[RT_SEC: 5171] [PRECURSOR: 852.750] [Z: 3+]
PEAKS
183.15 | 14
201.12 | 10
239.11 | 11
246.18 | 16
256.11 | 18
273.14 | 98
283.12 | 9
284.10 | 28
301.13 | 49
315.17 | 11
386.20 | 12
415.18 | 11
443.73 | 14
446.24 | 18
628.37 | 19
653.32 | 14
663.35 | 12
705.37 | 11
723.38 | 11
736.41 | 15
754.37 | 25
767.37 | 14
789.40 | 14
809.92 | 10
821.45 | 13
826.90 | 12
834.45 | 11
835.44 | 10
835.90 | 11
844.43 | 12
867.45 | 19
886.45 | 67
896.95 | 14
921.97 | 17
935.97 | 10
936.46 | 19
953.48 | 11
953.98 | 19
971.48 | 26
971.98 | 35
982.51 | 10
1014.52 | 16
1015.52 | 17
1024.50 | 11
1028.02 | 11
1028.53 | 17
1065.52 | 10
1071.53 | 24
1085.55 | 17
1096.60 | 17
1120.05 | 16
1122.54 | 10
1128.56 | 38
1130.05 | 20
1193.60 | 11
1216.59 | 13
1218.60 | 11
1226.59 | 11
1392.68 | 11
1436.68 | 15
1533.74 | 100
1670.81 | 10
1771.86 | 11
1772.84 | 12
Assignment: NWNSLAVTHPGYMAFLTYDEVK
Confidence: firm
Share of listed intensity explained: 66%
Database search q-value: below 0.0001
Observed mass: 2555.228 Da
Labelled peaks: 246.18 is y2 +VK; 653.32 is y5 +YDE; 754.37 is y6 +T; 867.45 is y7 +L; 1014.52 is y8 +F; 1085.55 is y9 +A; 1216.59 is y10 +M; 1436.68 is y12 +GY; 1533.74 is y13 +P; 767.37 is y13 2+; 1670.81 is y14 +H; 835.90 is y14 2+; 1771.86 is y15 +T; 935.97 is y16 2+ +V; 971.48 is y17 2+ +A; 1028.02 is y18 2+ +L; 1071.53 is y19 2+ +S; 1128.56 is y20 2+ +N; 301.13 is b2 +NW; 415.18 is b3 +N; 886.45 is b8; 826.90 is y14-H2O 2+; 1120.05 is y20-NH3 2+; 283.12 is b2-H2O; 284.10 is b2-NH3; 273.14 is a2; 201.12 is int SL; 239.11 is int TH; 315.17 is int NSL; 386.20 is int NSLA; 936.46 is y16 2+ M+1; 971.98 is y17 2+ M+1; 1028.53 is y18 2+ M+1

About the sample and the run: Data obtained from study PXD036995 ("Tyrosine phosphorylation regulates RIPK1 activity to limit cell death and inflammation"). Species: Homo sapiens. Sample conditions: strain: HEK293T; material: cells; genotype: overexpression of Flag-tagged human RIPK1; treatment: anti-Flag pull-down of Flag-RIPK1; extract: anti-Flag immunoprecipitate, in-gel tryptic digest. Cleavage enzyme: trypsin. Acquisition: HCD on Orbitrap Fusion.